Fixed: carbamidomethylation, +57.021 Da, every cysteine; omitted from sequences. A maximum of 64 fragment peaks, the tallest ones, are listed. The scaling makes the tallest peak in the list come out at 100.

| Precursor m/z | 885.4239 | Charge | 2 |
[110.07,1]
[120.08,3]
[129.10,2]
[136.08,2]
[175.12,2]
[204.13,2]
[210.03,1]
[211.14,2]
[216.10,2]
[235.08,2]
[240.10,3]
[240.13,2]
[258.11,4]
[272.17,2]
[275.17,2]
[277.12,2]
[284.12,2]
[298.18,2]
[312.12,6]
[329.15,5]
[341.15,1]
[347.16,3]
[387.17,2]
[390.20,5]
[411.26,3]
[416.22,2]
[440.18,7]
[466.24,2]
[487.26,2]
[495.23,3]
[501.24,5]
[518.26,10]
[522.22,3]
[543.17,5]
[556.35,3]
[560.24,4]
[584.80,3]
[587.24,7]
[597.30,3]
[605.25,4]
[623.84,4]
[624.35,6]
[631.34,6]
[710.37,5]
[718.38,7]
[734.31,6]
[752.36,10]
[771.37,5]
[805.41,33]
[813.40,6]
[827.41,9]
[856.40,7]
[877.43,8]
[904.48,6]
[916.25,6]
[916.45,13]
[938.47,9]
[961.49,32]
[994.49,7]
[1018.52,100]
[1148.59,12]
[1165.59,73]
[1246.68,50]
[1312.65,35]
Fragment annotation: 204.13 = y2, 275.17 = y3, 390.20 = y4, 518.26 = y5, 631.34 = y6, 718.38 = y7, 805.41 = y8, 904.48 = y9, 961.49 = y10, 1018.52 = y11, 1165.59 = y12, 1312.65 = y13, 605.25 = b5, 129.10 = y1-H2O, 501.24 = y5-NH3, 312.12 = b3-H2O, 440.18 = b4-H2O, 587.24 = b5-H2O, 734.31 = b6-H2O, 240.10 = internal-EQ-H2O, 258.11 = internal-EQ, 329.15 = internal-AEQ, 120.08 = immonium F
Candidate sequences:
* EAEQFFGGVSSLQDAGK	0.99
Chemical formula: C77H116N20O28; Theoretical neutral mass: 1768.8268 Da; Precursor error: +3.6 ppm; Backbone bonds with an ion: 12 of 16; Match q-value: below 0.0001; Organism: Toxoplasma gondii

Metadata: Species listed for the study: Homo sapiens and Toxoplasma gondii RH. Proteins were subjected to digestion with trypsin. Instrument = Q Exactive HF.